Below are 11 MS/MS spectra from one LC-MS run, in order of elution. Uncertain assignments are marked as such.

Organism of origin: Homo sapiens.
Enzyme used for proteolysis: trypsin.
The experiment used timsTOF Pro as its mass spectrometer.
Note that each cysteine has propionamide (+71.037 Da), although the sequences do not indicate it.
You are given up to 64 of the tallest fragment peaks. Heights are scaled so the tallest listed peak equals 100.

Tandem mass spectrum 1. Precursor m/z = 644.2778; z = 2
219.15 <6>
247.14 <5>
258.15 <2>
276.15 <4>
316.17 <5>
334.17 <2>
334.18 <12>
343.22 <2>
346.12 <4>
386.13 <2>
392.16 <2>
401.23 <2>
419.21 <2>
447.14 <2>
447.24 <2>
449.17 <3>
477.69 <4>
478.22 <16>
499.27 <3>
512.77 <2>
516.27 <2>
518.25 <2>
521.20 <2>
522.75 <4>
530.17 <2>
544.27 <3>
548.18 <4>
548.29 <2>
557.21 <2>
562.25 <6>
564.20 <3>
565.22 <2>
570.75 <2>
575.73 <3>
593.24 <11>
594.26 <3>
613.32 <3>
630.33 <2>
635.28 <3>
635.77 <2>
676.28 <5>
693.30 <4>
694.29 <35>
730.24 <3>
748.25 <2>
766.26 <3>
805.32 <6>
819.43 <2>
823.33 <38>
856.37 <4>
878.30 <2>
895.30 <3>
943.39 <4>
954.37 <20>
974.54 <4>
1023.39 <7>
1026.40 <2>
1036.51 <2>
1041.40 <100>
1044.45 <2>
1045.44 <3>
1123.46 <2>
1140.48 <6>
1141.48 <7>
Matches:
  FVSMETDSDEK [secure, 99%]
Peak labels: a2 (219.15) | b2 (247.14) | y2-18 (258.15) | y2 (276.15) | b3-18 (316.17) | b3 (334.18) | DSDE internal (447.14) | SMET internal (449.17) | y8^2+ (477.69) | y4 (478.22) | y9^2+ (521.20) | y5 (593.24) | b5 (594.26) | p-17^2+ (635.77) | y6-18 (676.28) | y6 (694.29) | y7-18 (805.32) | y7 (823.33) | y8 (954.37) | y9-18 (1023.39) | y9 (1041.40) | y10-17 (1123.46) | y10 (1140.48) | y10 isotope (1141.48)

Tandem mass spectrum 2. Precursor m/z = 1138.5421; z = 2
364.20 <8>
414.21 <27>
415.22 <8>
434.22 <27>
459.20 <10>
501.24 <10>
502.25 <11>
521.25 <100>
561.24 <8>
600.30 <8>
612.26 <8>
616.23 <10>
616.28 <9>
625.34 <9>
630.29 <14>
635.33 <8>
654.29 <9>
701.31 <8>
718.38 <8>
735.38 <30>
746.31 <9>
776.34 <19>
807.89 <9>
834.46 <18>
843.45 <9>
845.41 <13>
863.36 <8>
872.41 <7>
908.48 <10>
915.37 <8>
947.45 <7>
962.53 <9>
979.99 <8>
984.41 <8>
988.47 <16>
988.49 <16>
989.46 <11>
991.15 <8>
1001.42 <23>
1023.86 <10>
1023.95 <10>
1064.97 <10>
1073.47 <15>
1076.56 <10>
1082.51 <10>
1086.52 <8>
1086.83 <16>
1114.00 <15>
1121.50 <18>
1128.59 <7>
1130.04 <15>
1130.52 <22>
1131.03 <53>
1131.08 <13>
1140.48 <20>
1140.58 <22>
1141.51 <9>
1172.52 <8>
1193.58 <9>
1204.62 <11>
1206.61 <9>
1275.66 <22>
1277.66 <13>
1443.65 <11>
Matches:
  NWISENQEAQNQVTISASEK [secure, 99%]
Peak labels: b3 (414.21) | y4 (434.22) | b4 (501.24) | y5 (521.25) | b5 (630.29) | y7 (735.38) | y8 (834.46) | b7 (872.41) | y9 (962.53) | y18-17^2+ (979.99) | b8-17 (984.41) | y18^2+ (988.49) | b8 (1001.42) | y10 (1076.56) | p-17^2+ (1130.04) | y11 (1204.62) | y12 (1275.66)

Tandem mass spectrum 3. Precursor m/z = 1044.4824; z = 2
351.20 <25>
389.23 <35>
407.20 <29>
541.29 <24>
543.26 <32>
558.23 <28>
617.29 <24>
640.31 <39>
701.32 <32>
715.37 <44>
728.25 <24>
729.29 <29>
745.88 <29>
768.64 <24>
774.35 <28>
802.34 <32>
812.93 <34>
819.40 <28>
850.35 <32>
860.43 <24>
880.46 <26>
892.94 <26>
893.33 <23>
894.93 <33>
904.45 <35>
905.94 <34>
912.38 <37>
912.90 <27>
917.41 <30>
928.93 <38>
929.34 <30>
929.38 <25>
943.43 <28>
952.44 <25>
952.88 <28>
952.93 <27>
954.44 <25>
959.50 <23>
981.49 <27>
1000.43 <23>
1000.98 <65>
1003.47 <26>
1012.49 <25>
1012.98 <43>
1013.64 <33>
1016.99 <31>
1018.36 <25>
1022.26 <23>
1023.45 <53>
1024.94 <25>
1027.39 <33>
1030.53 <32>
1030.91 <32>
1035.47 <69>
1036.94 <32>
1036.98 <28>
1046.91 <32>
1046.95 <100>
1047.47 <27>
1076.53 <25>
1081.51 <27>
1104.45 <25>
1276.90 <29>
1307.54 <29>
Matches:
  SPPEM[Oxidation]LEESDCPSPLELK [probable, 90%]
Peak labels: y3 (389.23) | b5 (558.23) | b8 (929.38) | y16-18^2+ (943.43) | y16^2+ (952.44) | y17^2+ (1000.98) | p-18^2+ (1035.47)

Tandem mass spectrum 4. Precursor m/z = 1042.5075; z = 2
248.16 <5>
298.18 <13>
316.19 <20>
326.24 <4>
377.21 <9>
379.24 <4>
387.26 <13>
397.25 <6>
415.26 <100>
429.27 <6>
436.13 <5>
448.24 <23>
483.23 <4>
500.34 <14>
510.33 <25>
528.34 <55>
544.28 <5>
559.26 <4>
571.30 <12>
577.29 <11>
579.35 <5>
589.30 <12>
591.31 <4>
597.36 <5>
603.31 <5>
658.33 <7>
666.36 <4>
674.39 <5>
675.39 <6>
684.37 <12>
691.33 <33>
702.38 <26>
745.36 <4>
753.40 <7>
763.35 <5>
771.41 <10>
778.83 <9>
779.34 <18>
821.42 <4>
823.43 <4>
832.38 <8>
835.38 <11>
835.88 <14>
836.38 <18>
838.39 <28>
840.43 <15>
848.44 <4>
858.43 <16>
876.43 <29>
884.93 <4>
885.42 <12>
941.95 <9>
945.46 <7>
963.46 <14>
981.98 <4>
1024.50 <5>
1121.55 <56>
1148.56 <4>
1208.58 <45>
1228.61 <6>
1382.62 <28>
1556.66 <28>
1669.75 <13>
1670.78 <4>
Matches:
  TTIVICCSPSVFNEAETK [secure, 99%]
Peak labels: y2 (248.16) | b3-18 (298.18) | b3 (316.19) | IVI internal (326.24) | y3 (377.21) | a4 (387.26) | b4-18 (397.25) | b4 (415.26) | CCS internal (436.13) | y4 (448.24) | a5 (500.34) | b5-18 (510.33) | b5 (528.34) | y5 (577.29) | b6-18 (684.37) | y6 (691.33) | b6 (702.38) | y13^2+ (778.83) | y14^2+ (835.38) | y14^2+ isotope (835.88) | y14^2+ 2nd isotope (836.38) | y7 (838.39) | a7 (848.44) | b7-18 (858.43) | b7 (876.43) | y15^2+ (884.93) | b8-18 (945.46) | b8 (963.46) | y9 (1024.50) | y10 (1121.55) | y11 (1208.58) | b11-18 (1228.61) | y12 (1382.62) | y13 (1556.66) | y14 (1669.75)

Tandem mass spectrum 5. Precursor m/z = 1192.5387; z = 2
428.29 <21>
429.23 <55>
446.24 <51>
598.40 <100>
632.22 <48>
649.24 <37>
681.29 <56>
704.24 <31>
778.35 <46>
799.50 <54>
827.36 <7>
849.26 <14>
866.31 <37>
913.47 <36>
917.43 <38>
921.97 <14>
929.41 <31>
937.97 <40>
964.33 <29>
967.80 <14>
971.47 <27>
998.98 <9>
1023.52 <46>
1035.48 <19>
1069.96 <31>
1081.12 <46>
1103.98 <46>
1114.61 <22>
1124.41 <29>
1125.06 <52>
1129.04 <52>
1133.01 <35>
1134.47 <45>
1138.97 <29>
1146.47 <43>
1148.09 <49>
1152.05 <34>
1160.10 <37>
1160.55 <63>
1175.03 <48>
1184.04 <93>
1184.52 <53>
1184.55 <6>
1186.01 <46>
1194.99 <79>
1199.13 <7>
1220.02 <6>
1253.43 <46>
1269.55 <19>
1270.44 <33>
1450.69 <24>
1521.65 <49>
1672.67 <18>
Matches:
  QDM[Oxidation]EQAM[Oxidation]TSSEMANSLGLPALK [uncertain, 40%]
  QDMEQAM[Oxidation]TSSEM[Oxidation]ANSLGLPALK [outside chance, 15%]
Peak labels under the best match: y4 (428.29) | y6 (598.40) | b7-17 (849.26) | b7 (866.31) | p-64^2+ (1160.55) | p-17^2+ (1184.04) | b11-17 (1253.43) | b11 (1270.44)

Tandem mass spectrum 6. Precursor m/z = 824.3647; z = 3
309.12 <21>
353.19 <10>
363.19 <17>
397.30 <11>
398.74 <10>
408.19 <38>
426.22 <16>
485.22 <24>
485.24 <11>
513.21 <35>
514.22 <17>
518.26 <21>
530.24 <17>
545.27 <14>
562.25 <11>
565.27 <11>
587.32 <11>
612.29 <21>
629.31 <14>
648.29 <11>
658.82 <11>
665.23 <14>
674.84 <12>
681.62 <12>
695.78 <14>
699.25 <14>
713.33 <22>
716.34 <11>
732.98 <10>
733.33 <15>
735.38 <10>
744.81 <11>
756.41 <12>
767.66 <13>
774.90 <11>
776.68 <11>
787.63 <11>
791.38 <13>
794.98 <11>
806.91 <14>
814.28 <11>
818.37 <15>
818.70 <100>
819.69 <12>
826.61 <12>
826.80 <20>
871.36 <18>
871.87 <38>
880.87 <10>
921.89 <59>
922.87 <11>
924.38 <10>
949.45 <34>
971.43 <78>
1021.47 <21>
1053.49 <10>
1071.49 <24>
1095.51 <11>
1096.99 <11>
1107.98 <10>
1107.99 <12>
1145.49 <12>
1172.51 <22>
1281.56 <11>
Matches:
  QGACVVTGSEDMCVHFFDVER [probable, 90%]
Peak labels: b5-17 (513.21) | y4 (518.26) | b5 (530.24) | b6-17 (612.29) | b6 (629.31) | y5-17 (648.29) | b7-17 (713.33) | p-18^3+ (818.37) | p-17^3+ (818.70) | y14^2+ (871.36) | y14^2+ isotope (871.87) | y15^2+ (921.89) | y7 (949.45) | y16^2+ (971.43) | y18^2+ (1107.99)

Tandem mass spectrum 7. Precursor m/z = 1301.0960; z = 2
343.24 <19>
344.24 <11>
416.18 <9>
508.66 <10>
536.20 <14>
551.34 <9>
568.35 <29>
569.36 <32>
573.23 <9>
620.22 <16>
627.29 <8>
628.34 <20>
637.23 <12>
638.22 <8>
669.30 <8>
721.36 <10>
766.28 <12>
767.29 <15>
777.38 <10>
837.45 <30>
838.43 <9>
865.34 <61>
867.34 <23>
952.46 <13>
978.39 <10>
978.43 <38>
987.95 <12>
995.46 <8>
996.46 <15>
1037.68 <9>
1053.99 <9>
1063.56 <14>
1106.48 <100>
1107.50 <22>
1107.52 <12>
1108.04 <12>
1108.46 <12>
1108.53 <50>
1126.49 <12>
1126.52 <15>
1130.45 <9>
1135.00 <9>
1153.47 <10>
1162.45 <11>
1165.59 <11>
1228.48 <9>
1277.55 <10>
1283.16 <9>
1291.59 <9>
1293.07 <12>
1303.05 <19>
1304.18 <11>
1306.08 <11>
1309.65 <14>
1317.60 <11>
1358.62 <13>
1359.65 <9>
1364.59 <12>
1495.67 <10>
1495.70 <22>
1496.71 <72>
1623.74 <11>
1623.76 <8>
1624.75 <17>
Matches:
  DPCSYEVLQPSDIMDGPDPGAPVK [probable, 90%]
Peak labels: y3 (343.24) | y6 (568.35) | b5 (637.23) | b6 (766.28) | y9 (837.45) | b7 (865.34) | y10 (952.46) | b8 (978.43) | b9 (1106.48) | y21^2+ (1108.04) | y15 (1495.70) | y16 (1623.76)

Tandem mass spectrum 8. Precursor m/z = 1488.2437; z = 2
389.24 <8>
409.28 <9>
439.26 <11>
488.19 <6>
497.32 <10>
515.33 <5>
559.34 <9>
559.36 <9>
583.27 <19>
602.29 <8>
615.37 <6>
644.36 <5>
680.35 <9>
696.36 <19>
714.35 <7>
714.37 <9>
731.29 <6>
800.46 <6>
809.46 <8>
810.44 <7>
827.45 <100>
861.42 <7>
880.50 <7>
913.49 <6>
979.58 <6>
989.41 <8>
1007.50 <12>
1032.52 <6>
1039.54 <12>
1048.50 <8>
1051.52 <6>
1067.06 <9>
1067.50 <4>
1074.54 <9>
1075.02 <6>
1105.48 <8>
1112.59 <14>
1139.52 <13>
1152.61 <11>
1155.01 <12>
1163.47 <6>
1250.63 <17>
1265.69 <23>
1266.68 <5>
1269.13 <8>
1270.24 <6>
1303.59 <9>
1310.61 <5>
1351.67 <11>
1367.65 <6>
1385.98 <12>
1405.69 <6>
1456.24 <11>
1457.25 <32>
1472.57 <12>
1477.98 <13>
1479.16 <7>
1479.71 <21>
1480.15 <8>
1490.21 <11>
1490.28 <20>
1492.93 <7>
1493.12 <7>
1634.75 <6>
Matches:
  SPDTSLLLPDLLPM[Oxidation]TDPFGSTSDAVIEK [probable, 90%]
Peak labels: y3 (389.24) | LLPD internal (439.26) | y5 (559.34) | b6-18 (583.27) | b7-18 (696.36) | b7 (714.37) | b8 (827.45) | b10 (1039.54) | y20^2+ (1075.02) | b11 (1152.61) | y12 (1250.63) | b12 (1265.69) | p-64^2+ (1456.24) | p-17^2+ (1479.71)

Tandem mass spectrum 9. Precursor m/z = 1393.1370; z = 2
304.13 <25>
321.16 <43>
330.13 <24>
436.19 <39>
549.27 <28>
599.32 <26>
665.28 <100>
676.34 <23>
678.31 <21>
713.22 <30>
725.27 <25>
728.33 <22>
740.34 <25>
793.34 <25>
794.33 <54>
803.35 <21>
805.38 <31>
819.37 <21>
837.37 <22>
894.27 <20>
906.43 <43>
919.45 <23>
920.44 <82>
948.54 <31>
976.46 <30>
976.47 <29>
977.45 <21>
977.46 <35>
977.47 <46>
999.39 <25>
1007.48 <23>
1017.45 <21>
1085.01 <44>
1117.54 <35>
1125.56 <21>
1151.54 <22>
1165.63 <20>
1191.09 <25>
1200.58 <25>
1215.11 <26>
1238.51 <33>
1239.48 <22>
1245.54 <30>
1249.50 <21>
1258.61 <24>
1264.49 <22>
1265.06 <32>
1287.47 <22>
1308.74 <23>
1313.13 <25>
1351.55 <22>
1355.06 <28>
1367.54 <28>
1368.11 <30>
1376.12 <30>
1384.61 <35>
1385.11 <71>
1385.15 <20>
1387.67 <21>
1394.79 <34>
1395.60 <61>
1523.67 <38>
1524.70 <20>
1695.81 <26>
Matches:
  DGESYLQLQDLLDGFDGPCVLDCK [probable, 90%]
Peak labels: y2-17 (304.13) | y2 (321.16) | y3 (436.19) | y4 (549.27) | b6 (665.28) | b7 (793.34) | b8 (906.43) | y7 (919.45) | y8 (976.46) | y8 isotope (977.46) | b9-17 (1017.45) | y19^2+ (1117.54) | p-17^2+ (1384.61) | p-17^2+ isotope (1385.11) | y13 (1523.67)

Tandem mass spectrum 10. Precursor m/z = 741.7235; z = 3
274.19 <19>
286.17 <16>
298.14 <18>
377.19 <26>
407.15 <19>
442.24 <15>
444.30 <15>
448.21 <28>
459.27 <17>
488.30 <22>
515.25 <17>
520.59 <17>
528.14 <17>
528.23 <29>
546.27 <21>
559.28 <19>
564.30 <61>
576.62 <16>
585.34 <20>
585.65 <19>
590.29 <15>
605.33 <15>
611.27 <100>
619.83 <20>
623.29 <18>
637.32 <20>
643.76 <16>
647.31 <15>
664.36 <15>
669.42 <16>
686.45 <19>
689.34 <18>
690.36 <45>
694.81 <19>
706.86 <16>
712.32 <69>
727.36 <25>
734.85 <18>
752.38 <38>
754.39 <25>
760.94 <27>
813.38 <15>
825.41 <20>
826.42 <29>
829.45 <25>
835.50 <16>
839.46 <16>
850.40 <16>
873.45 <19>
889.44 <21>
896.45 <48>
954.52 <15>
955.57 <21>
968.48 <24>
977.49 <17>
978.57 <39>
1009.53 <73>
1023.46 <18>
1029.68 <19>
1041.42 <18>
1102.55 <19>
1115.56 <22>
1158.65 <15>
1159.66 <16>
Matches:
  ISPDLPDTIYVLALTYDSAR [probable, 90%]
Peak labels: y4 (448.21) | b6-18 (605.33) | y5 (611.27) | y6 (712.32) | y7 (825.41) | y8 (896.45) | y9 (1009.53) | b10 (1115.56)

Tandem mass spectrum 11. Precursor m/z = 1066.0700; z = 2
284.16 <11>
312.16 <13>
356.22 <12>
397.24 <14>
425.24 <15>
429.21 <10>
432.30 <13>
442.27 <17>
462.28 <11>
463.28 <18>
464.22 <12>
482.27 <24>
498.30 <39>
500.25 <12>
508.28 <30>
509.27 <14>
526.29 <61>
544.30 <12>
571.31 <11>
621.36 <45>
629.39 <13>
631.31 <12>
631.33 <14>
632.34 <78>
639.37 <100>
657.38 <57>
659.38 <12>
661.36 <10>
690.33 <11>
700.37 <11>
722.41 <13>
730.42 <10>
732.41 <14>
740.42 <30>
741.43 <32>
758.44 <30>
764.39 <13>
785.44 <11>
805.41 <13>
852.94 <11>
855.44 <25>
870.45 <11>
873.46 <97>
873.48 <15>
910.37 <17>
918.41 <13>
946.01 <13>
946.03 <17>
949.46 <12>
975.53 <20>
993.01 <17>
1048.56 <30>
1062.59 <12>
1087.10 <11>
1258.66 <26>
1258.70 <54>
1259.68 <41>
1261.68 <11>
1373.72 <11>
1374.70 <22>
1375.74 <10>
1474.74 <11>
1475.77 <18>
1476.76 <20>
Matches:
  ELLSTITDPSVIVMADWLK [probable, 90%]
Peak labels: PSV internal (284.16) | b3 (356.22) | PSVI internal (397.24) | b4-18 (425.24) | b5-18 (526.29) | b5 (544.30) | a6 (629.39) | y5 (632.34) | b6-18 (639.37) | b6 (657.38) | b7-18 (740.42) | b7 (758.44) | y14-18^2+ (785.44) | b8-18 (855.44) | b8 (873.46) | y8 (975.53) | y11 (1258.70) | y12 (1373.72) | y13 (1474.74)